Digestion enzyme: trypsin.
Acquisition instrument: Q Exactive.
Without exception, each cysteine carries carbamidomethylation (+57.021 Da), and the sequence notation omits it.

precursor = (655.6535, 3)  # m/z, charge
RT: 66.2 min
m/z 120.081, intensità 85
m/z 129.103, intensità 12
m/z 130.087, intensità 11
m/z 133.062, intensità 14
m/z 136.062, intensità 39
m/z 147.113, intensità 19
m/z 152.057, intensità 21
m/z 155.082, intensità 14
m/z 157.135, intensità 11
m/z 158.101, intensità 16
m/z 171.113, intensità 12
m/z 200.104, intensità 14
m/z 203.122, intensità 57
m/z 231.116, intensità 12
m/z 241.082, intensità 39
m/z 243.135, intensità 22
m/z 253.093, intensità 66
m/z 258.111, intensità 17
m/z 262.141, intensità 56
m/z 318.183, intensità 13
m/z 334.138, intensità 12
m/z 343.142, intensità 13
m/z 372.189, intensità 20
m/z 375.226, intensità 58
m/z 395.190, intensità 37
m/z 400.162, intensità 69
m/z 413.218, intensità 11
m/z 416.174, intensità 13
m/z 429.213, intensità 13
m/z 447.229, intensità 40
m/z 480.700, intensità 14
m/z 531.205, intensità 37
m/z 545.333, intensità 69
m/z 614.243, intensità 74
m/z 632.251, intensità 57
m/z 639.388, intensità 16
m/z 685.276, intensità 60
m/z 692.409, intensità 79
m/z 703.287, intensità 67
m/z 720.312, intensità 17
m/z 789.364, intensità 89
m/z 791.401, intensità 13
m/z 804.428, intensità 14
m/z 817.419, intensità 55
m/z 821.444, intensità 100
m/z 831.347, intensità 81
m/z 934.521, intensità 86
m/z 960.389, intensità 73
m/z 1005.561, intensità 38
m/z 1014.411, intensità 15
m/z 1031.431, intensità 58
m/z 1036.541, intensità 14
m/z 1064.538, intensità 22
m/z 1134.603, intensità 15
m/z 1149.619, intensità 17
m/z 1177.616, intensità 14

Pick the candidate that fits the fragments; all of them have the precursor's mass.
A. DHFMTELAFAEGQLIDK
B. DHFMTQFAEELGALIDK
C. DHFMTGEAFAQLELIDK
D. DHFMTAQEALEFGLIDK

Selected: D, DHFMTAQEALEFGLIDK.

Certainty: confident
Peaks accounted for: 821.444 = y7 | 934.521 = y8 | 120.081 = Imm-F | 831.347 = b7 | 692.409 = y6 | 614.243 = b5-H2O | 960.389 = b8 | 400.162 = b3 | 545.333 = y5 | 703.287 = b6 | 253.093 = b2 | 685.276 = b6-H2O | 1031.431 = b9 | 375.226 = y3 | 632.251 = b5 | 262.141 = y2 | 1005.561 = y9 | 531.205 = b4 | 243.135 = internal LE | 147.113 = y1 | 258.111 = internal QE | 1014.411 = b9-NH3 | 1134.603 = y10 | 480.700 = b8 2+ | 804.428 = y7-NH3 | 200.104 = internal AQ | 318.183 = internal FGL | 416.174 = b7 2+ | 343.142 = b6-H2O 2+ | 129.103 = y1-H2O | 334.138 = internal EFG | 171.113 = internal GL | 130.087 = y1-NH3